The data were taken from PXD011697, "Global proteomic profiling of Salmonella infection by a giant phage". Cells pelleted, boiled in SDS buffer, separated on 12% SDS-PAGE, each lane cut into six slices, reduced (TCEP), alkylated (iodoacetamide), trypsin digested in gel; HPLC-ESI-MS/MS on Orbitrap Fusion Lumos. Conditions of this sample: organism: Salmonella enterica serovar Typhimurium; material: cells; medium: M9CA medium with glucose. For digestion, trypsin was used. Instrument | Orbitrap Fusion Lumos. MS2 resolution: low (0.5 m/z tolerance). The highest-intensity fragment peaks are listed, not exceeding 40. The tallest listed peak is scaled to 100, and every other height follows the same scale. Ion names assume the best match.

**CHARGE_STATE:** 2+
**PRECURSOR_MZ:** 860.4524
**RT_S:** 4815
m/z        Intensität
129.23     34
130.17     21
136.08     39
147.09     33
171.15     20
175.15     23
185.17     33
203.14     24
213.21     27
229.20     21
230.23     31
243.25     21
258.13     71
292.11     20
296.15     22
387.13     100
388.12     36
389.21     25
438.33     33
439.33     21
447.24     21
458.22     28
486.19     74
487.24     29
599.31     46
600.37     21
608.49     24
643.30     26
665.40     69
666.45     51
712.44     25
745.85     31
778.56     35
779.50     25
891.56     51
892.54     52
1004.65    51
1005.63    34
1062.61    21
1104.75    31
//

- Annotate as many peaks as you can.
  129.23 = y1-H2O; 136.08 = imm Y; 147.09 = y1; 203.14 = a2; 213.21 = b2-H2O; 258.13 = y2-NH3; 438.33 = y3; 599.31 = b5-H2O; 600.37 = b5-H2O iso1; 608.49 = y5; 665.40 = y6; 778.56 = y7; 891.56 = y8; 1004.65 = y9; 1005.63 = y9 iso1

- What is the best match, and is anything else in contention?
  #1 ETPC[Carbamidomethyl]EVILLGGIYQK - 0.99

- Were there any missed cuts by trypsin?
  It has none.